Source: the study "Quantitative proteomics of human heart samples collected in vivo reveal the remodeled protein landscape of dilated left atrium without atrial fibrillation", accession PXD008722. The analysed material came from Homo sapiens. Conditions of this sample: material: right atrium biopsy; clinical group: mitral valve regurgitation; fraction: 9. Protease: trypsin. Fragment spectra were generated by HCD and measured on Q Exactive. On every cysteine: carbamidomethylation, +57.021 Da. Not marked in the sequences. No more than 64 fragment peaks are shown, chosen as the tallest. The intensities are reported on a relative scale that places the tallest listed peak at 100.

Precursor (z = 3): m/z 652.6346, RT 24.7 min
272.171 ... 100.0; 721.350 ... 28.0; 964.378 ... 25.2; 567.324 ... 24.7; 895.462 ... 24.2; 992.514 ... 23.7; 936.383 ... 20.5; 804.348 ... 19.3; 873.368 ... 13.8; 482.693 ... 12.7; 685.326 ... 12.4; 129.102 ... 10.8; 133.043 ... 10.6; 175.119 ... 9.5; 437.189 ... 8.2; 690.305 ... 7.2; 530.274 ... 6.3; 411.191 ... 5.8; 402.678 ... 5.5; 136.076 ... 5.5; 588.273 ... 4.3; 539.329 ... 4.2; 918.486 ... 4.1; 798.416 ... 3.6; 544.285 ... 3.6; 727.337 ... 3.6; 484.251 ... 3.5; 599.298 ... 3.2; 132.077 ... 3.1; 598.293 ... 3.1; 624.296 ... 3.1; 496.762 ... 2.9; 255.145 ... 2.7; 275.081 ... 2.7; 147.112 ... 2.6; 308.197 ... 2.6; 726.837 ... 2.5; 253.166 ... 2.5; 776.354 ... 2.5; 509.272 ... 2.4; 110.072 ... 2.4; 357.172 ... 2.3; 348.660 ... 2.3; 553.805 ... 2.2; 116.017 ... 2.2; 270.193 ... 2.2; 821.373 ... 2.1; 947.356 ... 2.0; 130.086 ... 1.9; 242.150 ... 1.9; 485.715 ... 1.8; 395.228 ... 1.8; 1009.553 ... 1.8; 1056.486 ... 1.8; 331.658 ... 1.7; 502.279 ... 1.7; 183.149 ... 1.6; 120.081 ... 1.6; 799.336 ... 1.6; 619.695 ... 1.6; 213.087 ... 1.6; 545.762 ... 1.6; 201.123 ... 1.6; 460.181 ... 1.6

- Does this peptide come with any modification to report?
  No, none to report.

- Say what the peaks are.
  y1 +R at 175.119, y2 +P at 272.171, y4 +PD at 484.251, y5 +N at 598.293, y6 +S at 685.326, y7 +L at 798.416, y8 +P at 895.462, y9 +P at 992.514, y9 2+ at 496.762, b2 +IR at 270.193, b4 +EM at 530.274, b5 +C at 690.305, b6 +N at 804.348, b6 2+ at 402.678, b7 +C at 964.378, b7 2+ at 482.693, y2-NH3 at 255.145, b2-NH3 at 253.166, b7-NH3 at 947.356, a4 at 502.279, a6 at 776.354, a7 at 936.383, internal-LS at 201.123, internal-PD at 213.087, internal-CN at 275.081, internal-PPL at 308.197, internal-PPLS at 395.228, internal-PPLSN at 509.272, internal-PLSNPD at 624.296, C(cam) immonium at 133.043

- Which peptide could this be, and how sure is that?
  IREMCNCPPLSNPDPR [99%]

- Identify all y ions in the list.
  y1, y2, y4, y5, y6, y7, y8 and y9.

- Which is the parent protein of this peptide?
  Metalloendopeptidase OMA1, mitochondrial (OMA1, Q96E52), residues 459 to 474.

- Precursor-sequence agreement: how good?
  We calculate m/z 652.6343, so the error is +0.4 ppm.

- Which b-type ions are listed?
  b2, b4, b5, b6 and b7.